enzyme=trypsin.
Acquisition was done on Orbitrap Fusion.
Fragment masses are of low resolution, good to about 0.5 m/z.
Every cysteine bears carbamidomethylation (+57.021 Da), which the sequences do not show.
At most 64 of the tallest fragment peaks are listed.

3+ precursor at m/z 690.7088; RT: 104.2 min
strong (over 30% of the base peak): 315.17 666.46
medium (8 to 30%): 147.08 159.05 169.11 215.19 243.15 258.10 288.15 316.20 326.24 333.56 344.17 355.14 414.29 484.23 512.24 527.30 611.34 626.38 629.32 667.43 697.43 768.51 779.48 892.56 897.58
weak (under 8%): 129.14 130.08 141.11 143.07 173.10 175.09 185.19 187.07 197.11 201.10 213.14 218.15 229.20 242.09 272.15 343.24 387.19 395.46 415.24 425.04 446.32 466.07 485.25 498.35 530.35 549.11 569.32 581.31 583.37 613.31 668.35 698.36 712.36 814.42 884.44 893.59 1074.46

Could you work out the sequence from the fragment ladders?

The precursor ion (m/z 690.7088, charge 3+) has a neutral mass of 2069.105 Da.

y series (read from the C-terminus; start 19.018, water plus a proton):
y1 147.08: +128.06 = K/Q
y2 218.15: +71.07 = A
y3 315.17: +97.02 = P
y4 414.29: +99.12 = V
y5 527.30: +113.01 = L/I
y6 626.38: +99.08 = V
y7 697.43: +71.05 = A
y8 768.51: +71.08 = A
y9 897.58: +129.07 = E
The whole peptide (MH+) lies 1172.53 above the last y ion, matching unidentified residues

Beginning at a proton (1.007), read the b ions from the N-terminus:
b2 243.15: +242.14 = maybe E + L/I, or K/Q + N; order not shown
b3 344.17: +101.02 = T
b4 530.35: +186.18 = W
b5 629.32: +98.97 = V
b 1074.46: +445.14 = unidentified residues

Across the two ladders, b 1074.46 to the complement of y 897.58: 99.08 = V

Combined: <242.14>TWV<445.14>VEAAVLVPA(K/Q). These steps give only the mass of each gap. L = Leu or Ile.

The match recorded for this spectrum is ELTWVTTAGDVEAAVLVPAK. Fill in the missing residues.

242.14 Da is EL, whose residues add up to 242.127.
445.14 Da is TTAGD, whose residues add up to 445.181.
Total: 2069.104 Da calculated, 2069.105 Da from the precursor.

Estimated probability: 0.99
Fragment assignments:
| m/z | ion |
|---|---|
| 147.08 | y1 |
| 218.15 | y2 |
| 315.17 | y3 |
| 414.29 | y4 |
| 527.30 | y5 |
| 626.38 | y6 |
| 697.43 | y7 |
| 768.51 | y8 |
| 897.58 | y9 |
| 243.15 | b2 |
| 344.17 | b3 |
| 530.35 | b4 |
| 629.32 | b5 |
| 1074.46 | b10 |
| 129.14 | y1-H2O |
| 130.08 | y1-NH3 |
| 201.10 | y2-NH3 |
| 326.24 | b3-H2O |
| 512.24 | b4-H2O |
| 884.44 | b8-H2O |
| 215.19 | a2 |
| 611.34 | b5-H2O or y13-H2O++ |
| 159.05 | W immonium |
| 415.24 | y4 13C |
| 698.36 | y7 13C |